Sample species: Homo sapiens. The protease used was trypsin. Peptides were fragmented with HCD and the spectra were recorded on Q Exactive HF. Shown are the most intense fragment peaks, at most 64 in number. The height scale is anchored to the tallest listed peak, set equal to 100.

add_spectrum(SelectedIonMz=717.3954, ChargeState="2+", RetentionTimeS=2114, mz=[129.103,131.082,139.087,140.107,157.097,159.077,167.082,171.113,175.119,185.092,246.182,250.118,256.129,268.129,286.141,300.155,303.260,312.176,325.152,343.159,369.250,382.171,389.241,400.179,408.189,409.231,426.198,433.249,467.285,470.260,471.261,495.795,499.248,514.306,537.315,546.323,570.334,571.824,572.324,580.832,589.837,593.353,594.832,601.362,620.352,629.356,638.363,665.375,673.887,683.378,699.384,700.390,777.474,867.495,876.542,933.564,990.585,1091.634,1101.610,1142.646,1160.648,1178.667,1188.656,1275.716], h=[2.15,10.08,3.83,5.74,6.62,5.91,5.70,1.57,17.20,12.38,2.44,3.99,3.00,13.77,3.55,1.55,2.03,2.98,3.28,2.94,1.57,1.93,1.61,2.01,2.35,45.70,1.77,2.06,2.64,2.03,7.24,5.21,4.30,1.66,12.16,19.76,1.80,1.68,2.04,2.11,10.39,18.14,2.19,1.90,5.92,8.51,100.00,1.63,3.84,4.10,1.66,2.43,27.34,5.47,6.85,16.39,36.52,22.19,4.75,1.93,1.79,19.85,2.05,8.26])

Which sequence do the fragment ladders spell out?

Since the precursor at m/z 717.3954 has charge 2+, its neutral mass is 1432.776 Da.

y ions in order from the C-terminus, measured from water plus a proton (19.018):
y1 175.119: +156.101 = R
y2 312.176: +137.057 = H
y3 409.231: +97.055 = P
y(n) 593.353: +184.122 = a gap that may be A + L/I (this step gives no order)
y(n) 777.474: +184.121 = a gap that may be A + L/I (this step gives no order)
y(n) 876.542: +99.068 = V
y(n) 933.564: +57.022 = G
y(n) 990.585: +57.021 = G
y(n) 1091.634: +101.049 = T
y(n) 1178.667: +87.033 = S
y(n) 1275.716: +97.049 = P
What is left from the last y ion to MH+: 158.07 = a gap that may be A + S, or G + T (this step gives no order)

b series, read from the N-terminus, beginning at a proton (1.007):
b2 159.077: +158.070 = a gap that may be A + S, or G + T (this step gives no order)
b3 256.129: +97.052 = P
b4 343.159: +87.030 = S

These steps get as far as [158.070 Da]PSTGGV[184.121 Da][184.122 Da]PHR, leaving the gaps open.

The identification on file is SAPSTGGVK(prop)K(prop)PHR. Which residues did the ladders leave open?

158.070 = SA (calculated 158.069)
184.121 = K(prop) (calculated 184.121)
184.122 = K(prop) (calculated 184.121)
Total: 1432.779 Da calculated, 1432.776 Da from the precursor.

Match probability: 90%
Peaks accounted for: [(638.363, "y11++"), (409.231, "y3"), (990.585, "y8"), (777.474, "y5"), (1091.634, "y9"), (1178.667, "y10"), (546.323, "y9++"), (593.353, "y4"), (175.119, "y1"), (933.564, "y7"), (268.129, "internal PST-H2O"), (185.092, "internal PS"), (537.315, "y9-H2O++"), (589.837, "y10++"), (131.082, "a2"), (629.356, "y11-H2O++"), (1275.716, "y11"), (876.542, "y6"), (157.097, "internal GV"), (159.077, "b2"), (167.082, "internal PS-H2O"), (495.795, "y8++"), (499.248, "internal PSTGGV"), (673.887, "y12++"), (286.141, "internal PST"), (325.152, "b4-H2O"), (256.129, "b3"), (312.176, "y2"), (343.159, "b4"), (467.285, "y7++"), (129.103, "internal GV-CO"), (580.832, "y10-H2O++"), (1160.648, "y10-H2O"), (426.198, "b5-H2O"), (369.250, "internal K(prop)K(prop)")]